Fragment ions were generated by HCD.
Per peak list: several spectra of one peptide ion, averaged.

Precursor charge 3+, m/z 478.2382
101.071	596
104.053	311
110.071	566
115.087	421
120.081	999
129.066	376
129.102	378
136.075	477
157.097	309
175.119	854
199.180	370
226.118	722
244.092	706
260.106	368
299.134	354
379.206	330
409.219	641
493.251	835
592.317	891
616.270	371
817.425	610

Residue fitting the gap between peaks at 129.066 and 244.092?
The residue mass of aspartate (D) is 115.027, which matches the gap of 115.026.

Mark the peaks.
| m/z | ion |
|---|---|
| 101.07 | a(2) |
| 104.05 | immonium M |
| 120.08 | immonium F |
| 129.07 | b(2) |
| 175.12 | y(1) |
| 226.12 | internal-PQ |
| 244.09 | b(3) |
| 260.11 | internal-MQ |
| 379.21 | y(3) |
| 409.22 | y(7)++ |
| 493.25 | y(4) |
| 592.32 | y(5) |
| 616.27 | b(6) |
| 817.43 | y(7) |

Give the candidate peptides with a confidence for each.
AGDMQLPQVNGFR [very high]

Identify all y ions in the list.
y1, y3, y4, y5 and y7.

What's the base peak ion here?
m/z 120.081 is identified as immonium F, representing the immonium ion of phenylalanine.

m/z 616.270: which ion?
The ion observed at m/z 616.270 is b(6). It represents the first 6 residues (AGDMQL), charge 1+.

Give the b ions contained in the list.
b2, b3 and b6.